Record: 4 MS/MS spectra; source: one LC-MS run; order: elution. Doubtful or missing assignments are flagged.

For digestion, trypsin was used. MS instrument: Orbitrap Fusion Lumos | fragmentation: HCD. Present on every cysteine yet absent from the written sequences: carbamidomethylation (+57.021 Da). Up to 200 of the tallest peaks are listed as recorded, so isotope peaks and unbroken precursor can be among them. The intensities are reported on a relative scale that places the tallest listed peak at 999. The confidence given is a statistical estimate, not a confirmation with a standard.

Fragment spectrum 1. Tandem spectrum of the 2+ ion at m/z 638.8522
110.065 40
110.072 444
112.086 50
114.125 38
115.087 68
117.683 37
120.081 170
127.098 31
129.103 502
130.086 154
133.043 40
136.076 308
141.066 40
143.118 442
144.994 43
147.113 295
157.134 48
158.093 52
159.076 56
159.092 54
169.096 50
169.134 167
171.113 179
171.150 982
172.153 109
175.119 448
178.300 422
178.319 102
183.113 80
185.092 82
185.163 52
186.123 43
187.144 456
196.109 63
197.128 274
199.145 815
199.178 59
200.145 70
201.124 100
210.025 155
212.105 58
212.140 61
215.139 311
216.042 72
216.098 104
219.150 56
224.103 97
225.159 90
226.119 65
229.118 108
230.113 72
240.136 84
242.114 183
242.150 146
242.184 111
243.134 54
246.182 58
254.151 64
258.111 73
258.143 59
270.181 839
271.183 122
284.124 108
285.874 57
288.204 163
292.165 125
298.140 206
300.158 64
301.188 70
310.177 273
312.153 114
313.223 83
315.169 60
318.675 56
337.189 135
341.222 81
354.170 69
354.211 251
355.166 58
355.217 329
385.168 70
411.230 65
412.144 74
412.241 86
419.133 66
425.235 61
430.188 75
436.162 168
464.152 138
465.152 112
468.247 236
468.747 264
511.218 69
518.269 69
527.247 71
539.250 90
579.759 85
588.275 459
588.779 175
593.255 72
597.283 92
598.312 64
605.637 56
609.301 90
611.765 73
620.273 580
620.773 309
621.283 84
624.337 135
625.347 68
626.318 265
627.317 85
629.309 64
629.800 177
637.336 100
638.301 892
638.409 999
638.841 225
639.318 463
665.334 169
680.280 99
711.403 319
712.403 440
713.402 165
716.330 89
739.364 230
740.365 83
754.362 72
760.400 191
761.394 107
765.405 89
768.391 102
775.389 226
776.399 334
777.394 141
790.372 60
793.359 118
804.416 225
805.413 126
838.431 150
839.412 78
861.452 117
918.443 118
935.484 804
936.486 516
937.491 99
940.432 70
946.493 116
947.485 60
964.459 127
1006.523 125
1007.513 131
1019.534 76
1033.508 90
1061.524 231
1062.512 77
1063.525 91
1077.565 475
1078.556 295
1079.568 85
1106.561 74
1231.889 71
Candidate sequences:
1) VVAAPVDTNVYK picked at isotope +1 [very strong]
Mods: none
Molecular formula: C58H94N14O18
Marked peaks: y1-H2O (129.103), y1-NH3 (130.086), immonium Y (136.076), y1 (147.113), a2 (171.150), a2 13C (172.153), b2 (199.145), internal AAP (240.136), internal VAA (242.150), a3 (242.184), b3 (270.181), b3 13C (271.183), y2-H2O (292.165), y2 (310.177), a4 (313.223), internal TNV (315.169), b4 (341.222), y8^2+ (468.247), y8^2+ 13C (468.747), internal PVDTN (527.247), y5 (624.337), internal PVDTNV (626.318), internal PVDTNV 13C (627.317), y6 (739.364), y6 13C (740.365), y7 (838.431), y8 (935.484), y8 13C (936.486), y8 13C2 (937.491), y9 (1006.523), y10 (1077.565)

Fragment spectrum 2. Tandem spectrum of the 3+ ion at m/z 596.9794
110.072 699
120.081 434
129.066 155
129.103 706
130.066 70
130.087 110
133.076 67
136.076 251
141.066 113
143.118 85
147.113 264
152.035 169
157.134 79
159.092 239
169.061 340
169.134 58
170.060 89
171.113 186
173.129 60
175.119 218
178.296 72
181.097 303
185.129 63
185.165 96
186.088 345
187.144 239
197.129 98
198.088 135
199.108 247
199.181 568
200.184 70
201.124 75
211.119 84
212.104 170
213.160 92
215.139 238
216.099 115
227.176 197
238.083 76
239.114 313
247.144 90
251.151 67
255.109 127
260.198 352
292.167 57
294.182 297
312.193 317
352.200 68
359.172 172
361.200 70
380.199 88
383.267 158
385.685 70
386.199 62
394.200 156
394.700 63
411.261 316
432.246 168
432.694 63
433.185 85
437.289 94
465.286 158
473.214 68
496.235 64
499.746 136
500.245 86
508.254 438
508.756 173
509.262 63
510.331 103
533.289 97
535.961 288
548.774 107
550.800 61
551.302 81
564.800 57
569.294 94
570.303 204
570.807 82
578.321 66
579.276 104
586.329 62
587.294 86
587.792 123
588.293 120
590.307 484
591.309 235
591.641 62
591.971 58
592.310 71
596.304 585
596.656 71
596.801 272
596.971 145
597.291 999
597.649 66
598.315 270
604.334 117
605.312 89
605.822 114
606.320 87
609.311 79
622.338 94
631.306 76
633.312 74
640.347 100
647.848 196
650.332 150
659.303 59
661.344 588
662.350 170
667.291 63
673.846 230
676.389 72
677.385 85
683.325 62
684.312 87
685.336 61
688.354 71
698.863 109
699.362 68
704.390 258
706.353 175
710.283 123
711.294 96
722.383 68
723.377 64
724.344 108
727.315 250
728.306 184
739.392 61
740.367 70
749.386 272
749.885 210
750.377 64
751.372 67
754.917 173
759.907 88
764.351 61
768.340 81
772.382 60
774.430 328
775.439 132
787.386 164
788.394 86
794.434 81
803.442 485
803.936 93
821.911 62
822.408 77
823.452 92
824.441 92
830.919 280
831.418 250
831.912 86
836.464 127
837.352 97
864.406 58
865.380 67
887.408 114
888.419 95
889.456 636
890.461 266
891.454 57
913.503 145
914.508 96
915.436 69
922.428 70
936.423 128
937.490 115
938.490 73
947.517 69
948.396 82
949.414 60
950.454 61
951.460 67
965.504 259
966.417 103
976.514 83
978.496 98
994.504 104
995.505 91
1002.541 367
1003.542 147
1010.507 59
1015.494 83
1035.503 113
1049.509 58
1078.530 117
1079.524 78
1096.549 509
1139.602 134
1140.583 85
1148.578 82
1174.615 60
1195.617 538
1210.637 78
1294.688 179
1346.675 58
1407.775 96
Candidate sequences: none found

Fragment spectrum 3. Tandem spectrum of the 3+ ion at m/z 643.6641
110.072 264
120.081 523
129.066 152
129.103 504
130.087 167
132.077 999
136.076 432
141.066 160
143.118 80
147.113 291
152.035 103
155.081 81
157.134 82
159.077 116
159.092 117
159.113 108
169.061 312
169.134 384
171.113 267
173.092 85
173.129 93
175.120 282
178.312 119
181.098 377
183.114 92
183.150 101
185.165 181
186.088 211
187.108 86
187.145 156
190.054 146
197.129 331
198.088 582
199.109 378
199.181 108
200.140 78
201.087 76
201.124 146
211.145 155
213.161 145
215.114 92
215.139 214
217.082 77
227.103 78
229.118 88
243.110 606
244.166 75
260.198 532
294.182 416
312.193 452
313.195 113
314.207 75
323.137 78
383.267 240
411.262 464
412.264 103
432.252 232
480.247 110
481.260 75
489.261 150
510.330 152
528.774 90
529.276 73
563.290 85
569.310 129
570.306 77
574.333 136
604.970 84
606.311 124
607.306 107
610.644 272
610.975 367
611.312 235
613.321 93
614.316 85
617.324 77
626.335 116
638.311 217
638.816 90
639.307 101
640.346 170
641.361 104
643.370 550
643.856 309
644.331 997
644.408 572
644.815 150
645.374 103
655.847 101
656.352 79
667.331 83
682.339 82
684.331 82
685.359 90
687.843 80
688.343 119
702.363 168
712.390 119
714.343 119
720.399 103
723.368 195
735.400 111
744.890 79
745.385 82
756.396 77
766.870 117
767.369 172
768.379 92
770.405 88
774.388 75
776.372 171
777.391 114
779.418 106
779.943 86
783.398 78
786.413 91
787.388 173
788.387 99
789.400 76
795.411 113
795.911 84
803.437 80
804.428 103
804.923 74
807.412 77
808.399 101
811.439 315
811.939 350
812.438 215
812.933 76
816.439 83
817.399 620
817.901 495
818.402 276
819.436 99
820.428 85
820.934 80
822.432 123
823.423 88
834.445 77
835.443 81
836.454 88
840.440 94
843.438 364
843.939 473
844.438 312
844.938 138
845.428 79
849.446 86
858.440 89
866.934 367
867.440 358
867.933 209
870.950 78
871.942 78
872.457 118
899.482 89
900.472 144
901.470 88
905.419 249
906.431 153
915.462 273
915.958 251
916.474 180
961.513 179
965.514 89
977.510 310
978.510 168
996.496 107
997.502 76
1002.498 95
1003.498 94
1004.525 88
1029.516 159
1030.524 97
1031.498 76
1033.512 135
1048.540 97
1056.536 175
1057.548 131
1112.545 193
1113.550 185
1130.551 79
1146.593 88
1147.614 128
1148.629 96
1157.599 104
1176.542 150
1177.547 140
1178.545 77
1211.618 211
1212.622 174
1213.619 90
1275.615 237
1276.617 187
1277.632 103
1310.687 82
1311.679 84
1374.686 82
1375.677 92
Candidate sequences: unknown

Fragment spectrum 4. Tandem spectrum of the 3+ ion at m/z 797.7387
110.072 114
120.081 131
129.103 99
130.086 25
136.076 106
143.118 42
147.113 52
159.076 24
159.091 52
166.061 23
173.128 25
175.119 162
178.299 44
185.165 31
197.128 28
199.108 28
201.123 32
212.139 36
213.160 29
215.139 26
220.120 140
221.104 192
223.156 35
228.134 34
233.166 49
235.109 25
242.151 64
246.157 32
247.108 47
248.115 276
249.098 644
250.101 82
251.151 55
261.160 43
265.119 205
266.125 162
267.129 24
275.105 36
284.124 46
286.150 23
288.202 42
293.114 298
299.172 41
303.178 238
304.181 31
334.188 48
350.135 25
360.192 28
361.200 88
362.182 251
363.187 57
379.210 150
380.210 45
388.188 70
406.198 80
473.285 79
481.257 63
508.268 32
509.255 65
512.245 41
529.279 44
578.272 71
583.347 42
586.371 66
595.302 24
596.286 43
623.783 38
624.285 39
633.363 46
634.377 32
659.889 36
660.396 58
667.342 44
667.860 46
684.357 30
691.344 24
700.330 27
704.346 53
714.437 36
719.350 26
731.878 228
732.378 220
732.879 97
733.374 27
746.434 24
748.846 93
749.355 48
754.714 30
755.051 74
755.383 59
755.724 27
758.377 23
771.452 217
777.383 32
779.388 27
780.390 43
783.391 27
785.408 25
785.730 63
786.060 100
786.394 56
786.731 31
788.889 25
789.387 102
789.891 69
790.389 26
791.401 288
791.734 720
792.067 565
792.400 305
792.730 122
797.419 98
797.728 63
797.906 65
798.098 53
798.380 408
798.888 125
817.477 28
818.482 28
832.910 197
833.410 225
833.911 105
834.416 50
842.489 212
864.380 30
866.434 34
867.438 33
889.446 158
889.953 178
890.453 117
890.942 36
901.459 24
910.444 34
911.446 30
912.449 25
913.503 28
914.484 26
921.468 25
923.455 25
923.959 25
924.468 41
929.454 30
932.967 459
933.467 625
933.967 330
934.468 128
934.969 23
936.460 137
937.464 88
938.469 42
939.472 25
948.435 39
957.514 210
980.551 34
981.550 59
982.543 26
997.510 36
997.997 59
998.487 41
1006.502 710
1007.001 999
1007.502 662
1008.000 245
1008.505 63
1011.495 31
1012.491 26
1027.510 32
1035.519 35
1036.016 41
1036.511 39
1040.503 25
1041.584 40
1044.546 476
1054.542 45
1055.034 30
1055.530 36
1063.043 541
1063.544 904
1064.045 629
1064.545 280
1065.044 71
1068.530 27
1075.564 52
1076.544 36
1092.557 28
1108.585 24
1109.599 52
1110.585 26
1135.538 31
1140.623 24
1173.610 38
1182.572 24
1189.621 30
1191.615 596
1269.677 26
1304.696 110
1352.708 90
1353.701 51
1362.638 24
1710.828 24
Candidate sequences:
1) QHLFSISDEQLRPYFPEQR picked at isotope +1 [very strong]
Mods: none
Molecular formula: C108H160N30O32
Marked peaks: immonium H (110.072), immonium F (120.081), immonium Y (136.076), internal SI-CO (173.128), y1 (175.119), internal SI (201.123), internal HL-CO (223.156), internal LF-CO (233.166), internal FS (235.109), internal QL (242.151), b2-H2O (248.115), b2-NH3 (249.098), b2-NH3 13C (250.101), internal HL (251.151), internal LF (261.160), y2-NH3 (286.150), y2 (303.178), y2 13C (304.181), b3-H2O (361.200), b3-NH3 (362.182), b3-NH3 13C (363.187), b3 (379.210), b3 13C (380.210), b4-H2O (508.268), b4-NH3 (509.255), y4-NH3 (512.245), y4 (529.279), b5-H2O (595.302), b5-NH3 (596.286), y11^2+ (731.878), y11^2+ 13C (732.378), y11^2+ 13C2 (732.879), y11^2+ 13C3 (733.374), y18^3+ (754.714), y18^3+ 13C (755.051), y18^3+ 13C2 (755.383), y18^3+ 13C3 (755.724), y12-H2O^2+ (780.390), y12^2+ (789.387), y12^2+ 13C (789.891), y12^2+ 13C2 (790.389), parent-H2O^3+ (791.401), parent-NH3^3+ (791.734), parent-NH3^3+ 13C (792.067), parent-NH3^3+ 13C2 (792.400), parent-NH3^3+ 13C3 (792.730), y13^2+ (832.910), y13^2+ 13C (833.410), y13^2+ 13C2 (833.911), y13^2+ 13C3 (834.416), y14^2+ (889.446), y14^2+ 13C (889.953), y14^2+ 13C2 (890.453), b8-H2O (910.444), b8-H2O 13C (911.446), b8-H2O 13C2 (912.449), y15^2+ (932.967), y15^2+ 13C (933.467), y15^2+ 13C2 (933.967), y15^2+ 13C3 (934.468), y7 (936.460), y7 13C (937.464), y7 13C2 (938.469), y7 13C3 (939.472), y16^2+ (1006.502), y16^2+ 13C (1007.001), y16^2+ 13C2 (1007.502), y16^2+ 13C3 (1008.000), b17-H2O^2+ (1035.519), b17-H2O^2+ 13C (1036.016), b17-H2O^2+ 13C2 (1036.511), y17^2+ (1063.043), y17^2+ 13C (1063.544), y17^2+ 13C2 (1064.045), y17^2+ 13C3 (1064.545), y8 (1092.557)